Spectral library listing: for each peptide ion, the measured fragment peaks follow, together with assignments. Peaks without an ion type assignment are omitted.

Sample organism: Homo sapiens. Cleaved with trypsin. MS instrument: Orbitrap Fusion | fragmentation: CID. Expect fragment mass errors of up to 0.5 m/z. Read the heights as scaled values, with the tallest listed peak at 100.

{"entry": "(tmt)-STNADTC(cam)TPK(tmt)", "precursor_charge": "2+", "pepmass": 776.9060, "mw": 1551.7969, "moz": [317.16, 376.28, 473.28, 474.10, 532.27, 574.37, 603.44, 716.47, 718.36, 719.49, 734.38, 768.05, 791.38, 819.47, 835.49, 836.46, 950.46, 979.49, 1021.48, 1062.54, 1080.42, 1135.58, 1236.64], "RelativeIntensity": [10, 17, 69, 13, 9, 11, 22, 6, 100, 21, 10, 88, 8, 8, 96, 9, 10, 13, 10, 13, 33, 9, 10], "ann": ["b1", "y1", "y2", "y2+i", "b3", "y3", "b4", "y4-H2O", "b5", "b5+i", "y4", "prec-H2O^2", "a6", "b6", "y5", "y5+i", "y6", "b7", "y7", "b8-H2O", "b8", "y8", "y9"]}
Chance of being right: 0.99